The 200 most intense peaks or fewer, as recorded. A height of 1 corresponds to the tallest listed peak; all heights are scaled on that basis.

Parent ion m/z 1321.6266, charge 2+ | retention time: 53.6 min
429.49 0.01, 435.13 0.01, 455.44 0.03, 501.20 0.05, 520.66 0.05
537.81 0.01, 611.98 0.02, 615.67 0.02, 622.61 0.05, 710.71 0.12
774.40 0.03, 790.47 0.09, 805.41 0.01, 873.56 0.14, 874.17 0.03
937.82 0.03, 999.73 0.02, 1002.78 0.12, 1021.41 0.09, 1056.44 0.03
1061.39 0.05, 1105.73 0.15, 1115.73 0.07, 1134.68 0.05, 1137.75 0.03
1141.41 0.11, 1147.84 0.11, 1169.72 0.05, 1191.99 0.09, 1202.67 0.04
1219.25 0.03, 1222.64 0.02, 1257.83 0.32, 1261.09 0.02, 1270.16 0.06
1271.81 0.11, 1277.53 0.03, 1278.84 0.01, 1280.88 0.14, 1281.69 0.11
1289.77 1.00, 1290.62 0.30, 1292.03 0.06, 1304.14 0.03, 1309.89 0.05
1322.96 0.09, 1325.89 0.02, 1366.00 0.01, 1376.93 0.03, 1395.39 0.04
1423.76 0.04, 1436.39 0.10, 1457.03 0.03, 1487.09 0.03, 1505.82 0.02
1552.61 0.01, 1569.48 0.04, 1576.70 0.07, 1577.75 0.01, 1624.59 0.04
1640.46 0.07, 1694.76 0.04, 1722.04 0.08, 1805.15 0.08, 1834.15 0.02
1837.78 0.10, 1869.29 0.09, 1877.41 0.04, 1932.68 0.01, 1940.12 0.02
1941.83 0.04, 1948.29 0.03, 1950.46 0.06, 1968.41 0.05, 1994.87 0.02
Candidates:
#1 LM[Oxidation]TAAQAAM[Oxidation]EQVYEAEYVSLHVR [90%]
Elemental formula: C114H180N30O38S2 | Backbone bonds with an ion: 9 of 22 | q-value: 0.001
Fragment ions: 710.71 y6, 774.40 b8, 873.56 y7, 1002.78 y8, 1105.73 y19++, 1141.41 y20++, 1191.99 y21++, 1202.67 y10, 1423.76 b13-NH3, 1722.04 y14, 1869.29 y15

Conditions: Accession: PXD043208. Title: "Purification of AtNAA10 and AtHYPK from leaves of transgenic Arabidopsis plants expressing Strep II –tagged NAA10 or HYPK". The sample originates from Arabidopsis thaliana. Conditions of this sample: material: leaf; time: 6 weeks after germination; medium: soil, short-day; extract: Strep-Tactin XT affinity pull-down eluate. The digesting enzyme was trypsin. Fragmentation by CID; spectra measured on Q Exactive HF. Expect fragment mass errors of up to 0.5 m/z.